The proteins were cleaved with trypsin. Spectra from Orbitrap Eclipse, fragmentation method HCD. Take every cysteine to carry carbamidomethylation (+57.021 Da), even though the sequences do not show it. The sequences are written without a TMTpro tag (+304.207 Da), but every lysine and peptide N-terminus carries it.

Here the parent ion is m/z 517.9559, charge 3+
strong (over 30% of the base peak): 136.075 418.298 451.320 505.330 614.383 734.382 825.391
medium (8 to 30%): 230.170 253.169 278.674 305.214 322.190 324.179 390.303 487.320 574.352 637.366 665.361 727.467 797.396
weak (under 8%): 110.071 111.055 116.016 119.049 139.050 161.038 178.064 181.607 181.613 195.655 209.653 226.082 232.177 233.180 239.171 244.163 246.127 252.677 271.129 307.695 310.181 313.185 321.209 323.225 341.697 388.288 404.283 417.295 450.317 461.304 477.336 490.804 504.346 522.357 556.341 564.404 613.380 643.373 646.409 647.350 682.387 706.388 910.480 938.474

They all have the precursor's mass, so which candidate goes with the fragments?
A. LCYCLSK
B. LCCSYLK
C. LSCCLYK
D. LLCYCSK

Option C: LSCCLYK.

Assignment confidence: confident
Fragment ions: 136.075: imm. Y; 305.214: intact tag; 307.695: y2++; 390.303: a1+; 418.298: b1+; 451.320: y1+; 477.336: a2+; 487.320: b2-H2O+; 505.330: b2+; 614.383: y2+; 637.366: a3+; 647.350: b3-H2O+; 665.361: b3+; 727.467: y3+; 797.396: a4+; 825.391: b4+; 910.480: a5+; 938.474: b5+